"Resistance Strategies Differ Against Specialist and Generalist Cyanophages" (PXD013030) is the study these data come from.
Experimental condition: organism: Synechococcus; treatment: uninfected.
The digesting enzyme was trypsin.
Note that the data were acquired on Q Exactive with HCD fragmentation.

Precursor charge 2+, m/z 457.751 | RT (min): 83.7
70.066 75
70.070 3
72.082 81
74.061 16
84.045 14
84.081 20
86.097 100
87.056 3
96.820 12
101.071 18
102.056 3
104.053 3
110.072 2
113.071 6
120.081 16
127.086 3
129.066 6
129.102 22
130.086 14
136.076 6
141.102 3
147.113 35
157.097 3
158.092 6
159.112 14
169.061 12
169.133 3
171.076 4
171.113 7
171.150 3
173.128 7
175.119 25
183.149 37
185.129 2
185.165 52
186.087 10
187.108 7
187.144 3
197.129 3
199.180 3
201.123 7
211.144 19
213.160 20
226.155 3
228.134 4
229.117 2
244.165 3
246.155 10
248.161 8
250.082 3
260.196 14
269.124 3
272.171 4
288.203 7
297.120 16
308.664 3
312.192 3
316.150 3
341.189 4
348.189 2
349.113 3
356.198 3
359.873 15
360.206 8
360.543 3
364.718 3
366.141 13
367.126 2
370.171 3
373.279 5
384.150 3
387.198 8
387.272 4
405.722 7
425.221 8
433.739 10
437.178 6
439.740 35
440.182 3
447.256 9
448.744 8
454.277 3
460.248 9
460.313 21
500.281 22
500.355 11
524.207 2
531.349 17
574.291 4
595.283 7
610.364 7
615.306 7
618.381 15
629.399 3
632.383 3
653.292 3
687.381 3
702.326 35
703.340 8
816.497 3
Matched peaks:
147.113  y1 +K
260.196  y2 +I
373.279  y3 +L
460.313  y4 +S
531.349  y5 +A
618.381  y6 +S
169.061  b2 +[-17.0265]-QG
297.120  b3 +Q
384.150  b4 +S
129.102  y1-H2O
130.086  y1-NH3
364.718  y7-H2O 2+
366.141  b4-H2O
367.126  b4-NH3
437.178  b5-H2O
524.207  b6-H2O
84.045  a1
269.124  a3
448.744  prec-H2O 2+
84.081  Imm-K-NH3
86.097  Imm-L/I
101.071  Imm-Q
Candidate sequences:
- [-17.0265]-QGQSASLIK [99%]
Elemental formula: C39H67N11O14
Cleavages seen: 7 of 8
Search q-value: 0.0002
Stretches of unproven order: Q1-G2